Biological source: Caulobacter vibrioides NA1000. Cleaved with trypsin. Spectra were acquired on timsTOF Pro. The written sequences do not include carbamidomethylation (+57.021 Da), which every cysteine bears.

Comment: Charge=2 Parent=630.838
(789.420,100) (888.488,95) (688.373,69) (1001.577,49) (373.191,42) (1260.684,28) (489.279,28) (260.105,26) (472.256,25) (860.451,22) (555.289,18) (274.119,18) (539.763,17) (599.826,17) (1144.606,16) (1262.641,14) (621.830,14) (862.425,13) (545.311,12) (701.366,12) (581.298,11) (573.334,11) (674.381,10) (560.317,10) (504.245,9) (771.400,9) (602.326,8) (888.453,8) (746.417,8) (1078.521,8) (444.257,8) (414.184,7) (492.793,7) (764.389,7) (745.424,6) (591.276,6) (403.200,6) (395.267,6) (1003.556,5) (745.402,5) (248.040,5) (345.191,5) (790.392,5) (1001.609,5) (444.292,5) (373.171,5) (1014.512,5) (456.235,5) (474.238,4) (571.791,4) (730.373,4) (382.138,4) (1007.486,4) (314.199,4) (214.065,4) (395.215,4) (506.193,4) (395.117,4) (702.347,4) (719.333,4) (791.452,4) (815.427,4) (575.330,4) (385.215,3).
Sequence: VCIVTGAASGLGR
Chance of being right: 99%
Elemental formula: C52H93N17O17S | Share of listed intensity explained: 59% | Cleavages seen: 7 of 12 | From protein: D-xylose 1-dehydrogenase (CCNA_03279, A0A0H3CBY5) | Location: 10-22 | Species: Caulobacter vibrioides | Residues the ladder does not order: G6-A7, S9-R13
Assignments: b2 at 260.11, a3 at 345.19, b3 at 373.19, y4-NH3 at 385.22, y9(2+) at 395.22, b4 at 472.26, internal CIVT at 474.24, y5 at 489.28, b5-H2O at 555.29, y6 at 560.32, y12(2+) at 581.30, precursor-H2O(2+) at 621.83, y8 at 688.37, b7 at 701.37, y9-H2O at 771.40, y9 at 789.42, y10 at 888.49, y11 at 1001.58